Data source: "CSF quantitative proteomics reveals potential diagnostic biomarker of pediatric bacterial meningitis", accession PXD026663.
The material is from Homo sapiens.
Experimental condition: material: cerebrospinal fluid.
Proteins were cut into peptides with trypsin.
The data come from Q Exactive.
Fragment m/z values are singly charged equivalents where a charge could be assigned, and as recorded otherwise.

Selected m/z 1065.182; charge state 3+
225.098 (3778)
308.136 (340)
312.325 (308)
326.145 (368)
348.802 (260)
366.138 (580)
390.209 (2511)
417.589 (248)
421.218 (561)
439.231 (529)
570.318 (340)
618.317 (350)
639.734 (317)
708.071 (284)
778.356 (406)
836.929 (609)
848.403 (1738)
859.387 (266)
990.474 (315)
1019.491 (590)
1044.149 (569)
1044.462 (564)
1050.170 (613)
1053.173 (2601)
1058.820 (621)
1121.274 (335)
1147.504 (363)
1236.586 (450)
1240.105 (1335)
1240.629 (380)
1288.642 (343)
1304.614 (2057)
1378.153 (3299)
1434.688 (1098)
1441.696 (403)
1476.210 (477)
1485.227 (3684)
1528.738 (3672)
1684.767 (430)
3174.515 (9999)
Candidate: HSTIFENLANK(+57.02)ADRDQYELLC(+57.02)LDNTR [20%] or HSTIFENLANKAD(+57.02)RDQYELLC(+57.02)LDNTR [10%] or HSTIFENLANKADRDQYE(+57.02)LLC(+57.02)LDNTR [5%]
Positional isomers that this scan does not fully resolve.
Neutral mass: 3192.524 Da
Peak identities, taking the likeliest candidate: 225.098 = b2 | 1485.227 = y24^2 | 1528.738 = y25^2 | 1378.153 = y22^2 | 390.209 = y3 | 1304.614 = y21^2 | 848.403 = y13^2 | 1240.105 = y20^2 | 1434.688 = y23^2 | 1019.491 = y25^3 | 421.218 = b4-H2O | 439.231 = b4 | 1476.210 = y24-H2O^2 | 778.356 = y6 | 326.145 = b3 | 618.317 = y5 | 308.136 = b3-H2O